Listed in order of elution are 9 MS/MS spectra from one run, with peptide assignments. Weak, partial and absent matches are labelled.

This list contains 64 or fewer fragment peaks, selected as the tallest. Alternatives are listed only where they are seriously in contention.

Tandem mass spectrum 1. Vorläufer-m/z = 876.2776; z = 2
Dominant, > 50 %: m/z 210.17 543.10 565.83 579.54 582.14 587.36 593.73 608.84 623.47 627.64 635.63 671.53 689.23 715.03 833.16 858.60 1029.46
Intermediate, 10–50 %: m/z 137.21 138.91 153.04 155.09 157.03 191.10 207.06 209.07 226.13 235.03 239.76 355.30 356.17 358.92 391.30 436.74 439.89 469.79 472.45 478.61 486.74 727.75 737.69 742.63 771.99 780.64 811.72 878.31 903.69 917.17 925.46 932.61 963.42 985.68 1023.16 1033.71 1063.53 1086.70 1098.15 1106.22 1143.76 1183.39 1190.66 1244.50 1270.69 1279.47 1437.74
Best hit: no confident match
Neutral mass: 1750.541 Da

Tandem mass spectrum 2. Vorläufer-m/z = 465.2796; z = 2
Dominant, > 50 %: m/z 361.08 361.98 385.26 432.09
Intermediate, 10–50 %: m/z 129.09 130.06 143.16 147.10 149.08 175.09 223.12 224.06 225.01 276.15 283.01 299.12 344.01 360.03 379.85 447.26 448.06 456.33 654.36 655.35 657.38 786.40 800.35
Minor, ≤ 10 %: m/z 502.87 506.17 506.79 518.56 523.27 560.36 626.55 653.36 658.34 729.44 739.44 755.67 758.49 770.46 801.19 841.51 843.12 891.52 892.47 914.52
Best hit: KVAQAREK [65%]
Neutral mass: 928.545 Da
Assigned peaks: 432.09 (y3) | 276.15 (y2) | 456.33 (precursor-18^2) | 129.09 (y1-18) | 654.36 (b6) | 299.12 (b3) | 147.10 (y1) | 655.35 (b6 13C)

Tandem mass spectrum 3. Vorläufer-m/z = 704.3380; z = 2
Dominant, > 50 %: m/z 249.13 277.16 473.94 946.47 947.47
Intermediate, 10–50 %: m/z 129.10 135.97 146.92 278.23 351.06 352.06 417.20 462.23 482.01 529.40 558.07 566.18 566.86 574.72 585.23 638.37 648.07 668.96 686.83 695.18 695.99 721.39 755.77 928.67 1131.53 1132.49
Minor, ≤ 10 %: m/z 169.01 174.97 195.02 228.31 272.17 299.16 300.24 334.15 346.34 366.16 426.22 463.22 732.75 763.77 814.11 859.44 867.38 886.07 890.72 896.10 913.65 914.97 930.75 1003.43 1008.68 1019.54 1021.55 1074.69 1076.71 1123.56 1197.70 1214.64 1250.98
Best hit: YLGQPEMGDKNR [70%]
Neutral mass: 1406.661 Da
Assigned peaks: 946.47 (y8) | 249.13 (a2) | 277.16 (b2) | 473.94 (y8^2) | 1131.53 (y10) | 695.18 (precursor-18^2) | 462.23 (b4) | 566.18 (y10^2) | 1132.49 (y10 13C) | 417.20 (y3) | 334.15 (b3) | 272.17 (y2-17) | 174.97 (y1) | 859.44 (b8-17)

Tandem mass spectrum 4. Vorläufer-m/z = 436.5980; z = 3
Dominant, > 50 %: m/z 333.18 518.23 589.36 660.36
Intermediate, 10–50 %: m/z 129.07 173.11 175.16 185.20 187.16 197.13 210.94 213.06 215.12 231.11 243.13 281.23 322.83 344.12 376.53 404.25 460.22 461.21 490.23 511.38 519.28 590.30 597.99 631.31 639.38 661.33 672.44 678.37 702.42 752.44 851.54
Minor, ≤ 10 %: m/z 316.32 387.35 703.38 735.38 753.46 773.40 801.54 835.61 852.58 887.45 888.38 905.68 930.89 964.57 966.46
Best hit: LTELVLQAHRK [95%]
Theoretical neutral mass: 1306.7721 Da; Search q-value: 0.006; Neutral mass: 1306.772 Da
Assigned peaks: 215.12 (b2) | 597.99 (y10^2) | 752.44 (y6) | 511.38 (y4) | 187.16 (a2) | 129.07 (y1-18) | 639.38 (y5) | 197.13 (b2-18) | 344.12 (b3) | 851.54 (y7) | 316.32 (a3) | 753.46 (y6 13C) | 735.38 (y6-17) | 852.58 (y7 13C) | 964.57 (y8)

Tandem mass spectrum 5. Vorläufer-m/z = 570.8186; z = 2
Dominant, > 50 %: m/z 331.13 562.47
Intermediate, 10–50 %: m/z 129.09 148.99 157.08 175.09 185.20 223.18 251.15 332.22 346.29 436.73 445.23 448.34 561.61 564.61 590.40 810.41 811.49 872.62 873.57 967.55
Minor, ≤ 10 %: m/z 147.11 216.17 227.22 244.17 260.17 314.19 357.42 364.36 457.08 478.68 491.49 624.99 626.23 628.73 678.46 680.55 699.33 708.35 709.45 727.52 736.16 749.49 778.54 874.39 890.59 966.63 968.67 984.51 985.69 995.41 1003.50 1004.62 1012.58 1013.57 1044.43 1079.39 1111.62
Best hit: HLLMSIDRR [65%]
Neutral mass: 1139.623 Da
Assigned peaks: 331.13 (y2) | 251.15 (b2) | 175.09 (y1) | 810.41 (b7) | 561.61 (precursor-18^2) | 223.18 (a2) | 157.08 (y1-18) | 346.29 (b3-18) | 436.73 (y7-18^2) | 314.19 (y2-17) | 364.36 (b3) | 985.69 (y8-18) | 966.63 (b8) | 890.59 (y7) | 1003.50 (y8) | 1004.62 (y8 13C)

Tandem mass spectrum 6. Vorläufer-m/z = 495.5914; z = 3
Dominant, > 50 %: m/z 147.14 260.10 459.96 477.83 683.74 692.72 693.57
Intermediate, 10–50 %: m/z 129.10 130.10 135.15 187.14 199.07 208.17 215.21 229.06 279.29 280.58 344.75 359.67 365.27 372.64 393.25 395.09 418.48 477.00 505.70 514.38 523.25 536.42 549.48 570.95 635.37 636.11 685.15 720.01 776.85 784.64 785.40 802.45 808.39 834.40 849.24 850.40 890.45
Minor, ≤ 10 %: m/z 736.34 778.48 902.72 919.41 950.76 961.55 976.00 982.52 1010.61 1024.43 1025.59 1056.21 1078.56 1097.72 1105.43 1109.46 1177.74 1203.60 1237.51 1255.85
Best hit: no peptide assigned
Neutral mass: 1483.752 Da

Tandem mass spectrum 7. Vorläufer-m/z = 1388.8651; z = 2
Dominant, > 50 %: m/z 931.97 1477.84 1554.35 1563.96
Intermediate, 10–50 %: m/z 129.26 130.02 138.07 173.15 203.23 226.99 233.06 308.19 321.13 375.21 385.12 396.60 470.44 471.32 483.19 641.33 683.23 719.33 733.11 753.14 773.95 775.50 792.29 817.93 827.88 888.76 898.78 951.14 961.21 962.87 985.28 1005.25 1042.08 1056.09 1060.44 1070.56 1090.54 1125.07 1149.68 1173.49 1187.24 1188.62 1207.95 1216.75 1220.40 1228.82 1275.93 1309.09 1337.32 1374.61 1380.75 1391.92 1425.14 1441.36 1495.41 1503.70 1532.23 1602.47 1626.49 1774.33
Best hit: not identified
Neutral mass: 2775.716 Da

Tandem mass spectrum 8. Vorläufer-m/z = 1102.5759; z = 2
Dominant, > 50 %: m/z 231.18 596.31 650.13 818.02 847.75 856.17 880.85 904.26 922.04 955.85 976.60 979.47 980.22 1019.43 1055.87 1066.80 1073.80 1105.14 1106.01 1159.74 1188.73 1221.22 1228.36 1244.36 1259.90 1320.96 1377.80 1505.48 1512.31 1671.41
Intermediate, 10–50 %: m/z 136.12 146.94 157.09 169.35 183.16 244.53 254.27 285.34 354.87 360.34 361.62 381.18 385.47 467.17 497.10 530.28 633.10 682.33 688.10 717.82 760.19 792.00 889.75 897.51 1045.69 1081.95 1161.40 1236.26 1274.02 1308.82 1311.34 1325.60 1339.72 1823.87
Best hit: none found
Neutral mass: 2203.137 Da

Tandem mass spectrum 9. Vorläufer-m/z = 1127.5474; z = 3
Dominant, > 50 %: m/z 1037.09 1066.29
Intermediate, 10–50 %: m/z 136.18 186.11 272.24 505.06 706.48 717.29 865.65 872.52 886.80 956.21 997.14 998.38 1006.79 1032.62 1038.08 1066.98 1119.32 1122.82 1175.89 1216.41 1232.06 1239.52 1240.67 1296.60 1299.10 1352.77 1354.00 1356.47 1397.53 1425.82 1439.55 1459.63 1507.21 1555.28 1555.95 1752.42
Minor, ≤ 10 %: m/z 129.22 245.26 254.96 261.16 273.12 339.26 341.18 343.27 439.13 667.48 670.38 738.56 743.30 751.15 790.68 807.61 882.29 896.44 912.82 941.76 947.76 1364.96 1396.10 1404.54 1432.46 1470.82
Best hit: NASPYGSLNNIADGLSSLTEHFSDLTLTSEAR [60%]
Neutral mass: 3379.620 Da
Assigned peaks: 1037.09 (y29^3) | 1066.29 (y30^3) | 186.11 (b2) | 1352.77 (y25^2) | 1032.62 (y19^2) | 1296.60 (y24^2) | 1239.52 (y11) | 1240.67 (y11 13C) | 872.52 (y8-18) | 136.18 (imm. Y) | 1356.47 (b14-18) | 1396.10 (y26^2) | 947.76 (y17^2) | 254.96 (b3-18) | 245.26 (a3)

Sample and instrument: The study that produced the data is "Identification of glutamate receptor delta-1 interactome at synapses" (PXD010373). Sample organism: Mus musculus. The study maps proteins that bind the glutamate receptor delta-1 (GluD1) at developing synapses, to explain how it organises inhibitory synapses. GluD1 was immunoprecipitated from synaptic membrane fractions of postnatal day 15 mouse brains in three independent replicates, each compared with a control pull-down using total rabbit IgG. Conditions of this sample: strain: Swiss; material: brain synaptic membrane fraction; time: postnatal day 15; extract: immunoprecipitation, on-bead tryptic digest. Digestion of the proteins employed trypsin. Acquired on Orbitrap Fusion Lumos with HCD. Fragment tolerance: 0.5 m/z.